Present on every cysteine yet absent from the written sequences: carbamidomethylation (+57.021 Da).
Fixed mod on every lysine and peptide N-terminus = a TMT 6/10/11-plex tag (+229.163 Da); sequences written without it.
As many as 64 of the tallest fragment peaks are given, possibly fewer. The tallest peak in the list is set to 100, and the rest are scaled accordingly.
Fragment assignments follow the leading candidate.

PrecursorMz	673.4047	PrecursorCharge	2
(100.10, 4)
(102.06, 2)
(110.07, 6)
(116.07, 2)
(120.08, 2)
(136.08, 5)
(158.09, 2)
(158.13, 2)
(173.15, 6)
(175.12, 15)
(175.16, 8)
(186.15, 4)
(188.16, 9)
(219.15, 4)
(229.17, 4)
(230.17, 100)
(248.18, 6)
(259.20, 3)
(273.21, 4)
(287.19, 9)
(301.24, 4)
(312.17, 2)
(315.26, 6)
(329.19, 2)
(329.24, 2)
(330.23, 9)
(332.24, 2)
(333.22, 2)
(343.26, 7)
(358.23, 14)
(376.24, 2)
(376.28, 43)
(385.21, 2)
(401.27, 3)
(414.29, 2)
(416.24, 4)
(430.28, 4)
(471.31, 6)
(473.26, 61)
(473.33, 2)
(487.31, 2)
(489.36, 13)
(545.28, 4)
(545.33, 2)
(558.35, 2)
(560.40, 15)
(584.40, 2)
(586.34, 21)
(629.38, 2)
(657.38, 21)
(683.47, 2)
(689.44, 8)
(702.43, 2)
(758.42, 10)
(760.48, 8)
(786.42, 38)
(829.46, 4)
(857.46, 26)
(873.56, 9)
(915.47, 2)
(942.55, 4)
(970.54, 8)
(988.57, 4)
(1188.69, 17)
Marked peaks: 376.28 y1 | 489.36 y2 | 560.40 y3 | 689.44 y4 | 760.48 y5 | 873.56 y6 | 287.19 b1 | 358.23 b2 | 473.26 b3 | 586.34 b4 | 657.38 b5 | 786.42 b6 | 857.46 b7 | 970.54 b8 | 259.20 a1 | 330.23 a2 | 558.35 a4 | 629.38 a5 | 758.42 a6 | 829.46 a7 | 942.55 a8 | 385.21 internal LAEA | 102.06 immonium E | 230.17 cleaved tag
Peptide call: GADLAEAIK
Match confidence: confident, 99%
Modified residues: only the fixed ones
Elemental formula: C54[13C]8H106N12[15N]2O18
Precursor mass error: -5.2 ppm
From protein: Uncharacterized protein col6a3 isoform X1 (col6a3, A0AC58GGD6)
Species: Danio rerio
Precursor neutral mass: 1344.795 Da

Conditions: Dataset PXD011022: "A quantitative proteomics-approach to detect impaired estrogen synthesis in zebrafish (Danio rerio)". The sample originates from Danio rerio. Sample details: material: testis; time: 21 days exposure. The protease used was trypsin. MS instrument: Q Exactive.